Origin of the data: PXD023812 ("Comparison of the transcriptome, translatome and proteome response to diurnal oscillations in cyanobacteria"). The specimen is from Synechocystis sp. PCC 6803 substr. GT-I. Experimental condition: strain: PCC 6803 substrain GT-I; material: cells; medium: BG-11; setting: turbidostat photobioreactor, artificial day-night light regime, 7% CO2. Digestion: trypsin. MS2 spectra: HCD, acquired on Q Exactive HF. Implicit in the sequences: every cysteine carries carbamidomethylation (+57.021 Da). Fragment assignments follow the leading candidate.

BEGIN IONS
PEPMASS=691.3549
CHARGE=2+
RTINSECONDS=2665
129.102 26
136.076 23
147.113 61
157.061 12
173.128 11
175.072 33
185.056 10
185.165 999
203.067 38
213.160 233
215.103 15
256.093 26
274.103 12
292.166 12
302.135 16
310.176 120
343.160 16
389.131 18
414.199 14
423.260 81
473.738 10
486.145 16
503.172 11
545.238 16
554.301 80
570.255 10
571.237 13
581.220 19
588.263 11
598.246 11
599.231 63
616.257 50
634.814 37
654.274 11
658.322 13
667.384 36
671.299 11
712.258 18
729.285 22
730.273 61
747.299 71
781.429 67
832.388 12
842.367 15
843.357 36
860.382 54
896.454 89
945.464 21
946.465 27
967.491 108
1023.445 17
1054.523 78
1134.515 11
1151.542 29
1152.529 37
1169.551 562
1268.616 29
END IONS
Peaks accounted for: 147.11 y1 | 310.18 y2 | 423.26 y3 | 554.30 y4 | 667.38 y5 | 781.43 y6 | 896.45 y7 | 967.49 y8 | 1054.52 y9 | 1169.55 y10 | 1268.62 y11 | 634.81 y11^2+ | 213.16 b2 | 129.10 y1-H2O | 292.17 y2-H2O | 1151.54 y10-H2O | 1152.53 y10-NH3 | 185.17 a2 | 175.07 internal N(deam)S-CO | 185.06 internal N(deam)S-H2O | 203.07 internal N(deam)S | 215.10 internal VN(deam) | 256.09 internal N(deam)SA-H2O | 274.10 internal N(deam)SA | 302.14 internal VN(deam)S | 343.16 internal DNL | 389.13 internal N(deam)SAD | 414.20 internal ADNL | 136.08 Y immonium
Plausible peptides:
1. LVN(deam)SADNLMIYK, 0.99
Modified residues: deamidation on N3 | Molecular formula: C61H100N14O20S | Monoisotopic mass: 1380.6959 Da | Error: -0.5 ppm | From protein: Glutamine synthetase (glnA, P77961) | Position in protein: 231-242 | Observed mass: 1380.695 Da | Stretches of unproven order: none